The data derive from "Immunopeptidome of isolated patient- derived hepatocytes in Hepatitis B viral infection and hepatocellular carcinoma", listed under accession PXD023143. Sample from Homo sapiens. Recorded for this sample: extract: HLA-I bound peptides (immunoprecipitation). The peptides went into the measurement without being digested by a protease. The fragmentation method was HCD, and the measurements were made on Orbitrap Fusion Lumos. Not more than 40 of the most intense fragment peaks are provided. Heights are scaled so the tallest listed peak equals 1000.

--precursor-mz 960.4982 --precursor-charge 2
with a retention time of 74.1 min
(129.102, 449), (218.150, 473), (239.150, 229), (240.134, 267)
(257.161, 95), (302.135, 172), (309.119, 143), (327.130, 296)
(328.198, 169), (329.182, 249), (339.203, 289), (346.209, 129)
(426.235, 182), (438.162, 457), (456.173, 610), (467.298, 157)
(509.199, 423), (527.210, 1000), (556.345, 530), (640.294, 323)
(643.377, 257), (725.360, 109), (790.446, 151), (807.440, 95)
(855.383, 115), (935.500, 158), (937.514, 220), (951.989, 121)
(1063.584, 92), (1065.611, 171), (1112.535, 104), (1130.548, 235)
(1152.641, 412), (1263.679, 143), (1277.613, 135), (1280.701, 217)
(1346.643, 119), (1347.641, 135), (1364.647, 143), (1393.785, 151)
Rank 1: [-17.0265]-QNTEALQSKFFSPLQKA 0.99
Elemental formula: C87H134N22O27
Calculated mass: 1918.9789 Da
Precursor mass error: +1.5 ppm
Neutral mass: 1918.982 Da
Matched peaks: 527.210 [b5]; 456.173 [b4]; 556.345 [y5]; 218.150 [y2]; 438.162 [b4-H2O]; 509.199 [b5-H2O]; 1152.641 [y10]; 640.294 [b6]; 327.130 [b3]; 339.203 [int. PLQ]; 643.377 [y6]; 329.182 [y3-NH3]; 1130.548 [b10]; 937.514 [y8]; 1280.701 [y11]; 426.235 [int. SPLQ]; 302.135 [int. TEA]; 1065.611 [y9]; 328.198 [y3-H2O]; 467.298 [int. PLQK]; 1393.785 [y12]; 790.446 [y7]; 1263.679 [y11-NH3]; 309.119 [b3-H2O]; 1364.647 [b12]; 1277.613 [b11]; 1347.641 [b12-H2O 13C]; 346.209 [y3]; 951.989 [p-NH3++]; 1346.643 [b12-H2O]; 855.383 [b8]; 1112.535 [b10-H2O]; 257.161 [int. QK]